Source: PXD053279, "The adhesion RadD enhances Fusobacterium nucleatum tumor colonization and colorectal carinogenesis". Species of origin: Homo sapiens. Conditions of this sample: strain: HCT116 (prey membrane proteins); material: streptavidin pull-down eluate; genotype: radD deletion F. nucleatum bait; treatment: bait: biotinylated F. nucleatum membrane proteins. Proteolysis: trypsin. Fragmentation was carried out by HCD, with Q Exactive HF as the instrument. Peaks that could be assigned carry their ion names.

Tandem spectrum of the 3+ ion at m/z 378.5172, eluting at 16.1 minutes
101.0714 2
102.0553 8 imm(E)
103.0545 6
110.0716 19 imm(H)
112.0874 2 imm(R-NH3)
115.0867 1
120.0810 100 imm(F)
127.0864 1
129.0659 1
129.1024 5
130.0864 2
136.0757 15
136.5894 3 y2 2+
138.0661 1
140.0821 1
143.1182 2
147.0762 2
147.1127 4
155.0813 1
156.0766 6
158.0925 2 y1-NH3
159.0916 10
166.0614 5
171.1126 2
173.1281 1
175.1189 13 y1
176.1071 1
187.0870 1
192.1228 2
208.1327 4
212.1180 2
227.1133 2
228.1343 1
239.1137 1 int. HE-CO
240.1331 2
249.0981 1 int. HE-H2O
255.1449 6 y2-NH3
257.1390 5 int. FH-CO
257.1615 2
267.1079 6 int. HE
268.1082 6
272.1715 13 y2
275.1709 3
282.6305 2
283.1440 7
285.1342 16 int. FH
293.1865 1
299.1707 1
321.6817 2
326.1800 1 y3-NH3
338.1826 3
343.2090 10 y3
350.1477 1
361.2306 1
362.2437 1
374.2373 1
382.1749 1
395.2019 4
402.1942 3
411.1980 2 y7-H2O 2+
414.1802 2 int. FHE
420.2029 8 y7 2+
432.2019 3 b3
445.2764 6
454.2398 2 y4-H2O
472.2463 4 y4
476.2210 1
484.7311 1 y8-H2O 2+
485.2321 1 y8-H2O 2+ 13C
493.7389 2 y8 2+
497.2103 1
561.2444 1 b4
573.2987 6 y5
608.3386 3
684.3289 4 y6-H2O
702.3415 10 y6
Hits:
1) FFHETEAPR - 0.99
Modifications: none; Chemical formula: C52H72N14O15; Calculated monoisotopic mass: 1132.5302 Da; Intensity explained: 66%; Protein match: NADH dehydrogenase [ubiquinone] 1 alpha subcomplex subunit 6 (NDUFA6, P56556); Species: Homo sapiens; Measured neutral mass: 1132.530 Da; Residues whose order the peaks leave open: none